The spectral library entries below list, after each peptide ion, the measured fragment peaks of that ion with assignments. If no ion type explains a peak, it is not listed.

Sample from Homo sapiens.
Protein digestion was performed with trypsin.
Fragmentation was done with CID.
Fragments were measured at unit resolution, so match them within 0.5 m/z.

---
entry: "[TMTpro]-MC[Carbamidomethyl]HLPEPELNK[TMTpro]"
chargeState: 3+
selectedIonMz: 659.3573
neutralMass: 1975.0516
peak_mz: [367.38, 423.94, 451.40, 453.06, 536.98, 565.79, 596.40, 622.63, 678.67, 706.69, 733.51, 763.44, 846.72, 847.67, 904.77, 905.85, 1072.78, 1073.69, 1130.91]
intensity: [33, 26, 25, 100, 49, 81, 10, 25, 30, 15, 31, 9, 78, 34, 37, 18, 13, 10, 11]
annotation: ["b3 2+", "b4 2+", "y1", "y5 2+", "b6 2+", "y2 or y7 2+", "b2", "y8 2+", "y3", "b9 2+", "b3", "b10 2+", "b4", "b4 M+1", "y5", "y5 M+1", "b6", "b6 M+1", "y7"]
Estimated confidence: high, 99%

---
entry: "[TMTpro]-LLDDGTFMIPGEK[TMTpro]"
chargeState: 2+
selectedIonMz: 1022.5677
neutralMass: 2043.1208
peak_mz: [418.43, 451.36, 531.53, 637.55, 646.59, 716.66, 733.62, 734.62, 735.60, 761.61, 847.70, 901.69, 919.72, 978.74, 979.77, 1013.73, 1048.82, 1066.83, 1125.86, 1169.89, 1179.94, 1197.88, 1199.04, 1226.74, 1282.95, 1283.94, 1284.90, 1292.90, 1310.96, 1312.02, 1399.01, 1594.15, 1627.14]
intensity: [4, 10, 3, 2, 10, 2, 5, 100, 8, 21, 9, 2, 6, 6, 2, 3, 4, 10, 5, 2, 2, 28, 4, 2, 5, 17, 2, 3, 72, 12, 7, 4, 3]
annotation: ["b1", "y1", "b2", "y3", "b3", "y4-H2O", "a4", "y4", "y4 M+1", "b4", "y5", "b6-H2O", "b6", "y6", "y6 M+1", "parent-H2O 2+", "b7-H2O", "b7", "y7", "a8", "b8-H2O", "b8", "b8 M+1", "y8", "a9", "y9", "y9 M+1", "b9-H2O", "b9", "b9 M+1", "y10", "b12", "y12"]
Estimated confidence: high, 99%

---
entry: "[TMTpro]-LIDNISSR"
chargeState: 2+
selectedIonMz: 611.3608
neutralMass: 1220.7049
peak_mz: [390.35, 418.35, 531.50, 576.48, 577.61, 602.59, 646.52, 647.51, 691.57, 760.60, 804.63, 805.59, 873.67, 874.61, 960.72, 1047.73]
intensity: [8, 18, 9, 100, 9, 33, 85, 4, 7, 10, 20, 6, 25, 6, 13, 3]
annotation: ["a1", "b1", "b2", "y5", "y5 M+1", "parent-H2O 2+", "b3", "b3 M+1", "y6", "b4", "y7", "y7 M+1", "b5", "b5 M+1", "b6", "b7"]
Estimated confidence: high, 99%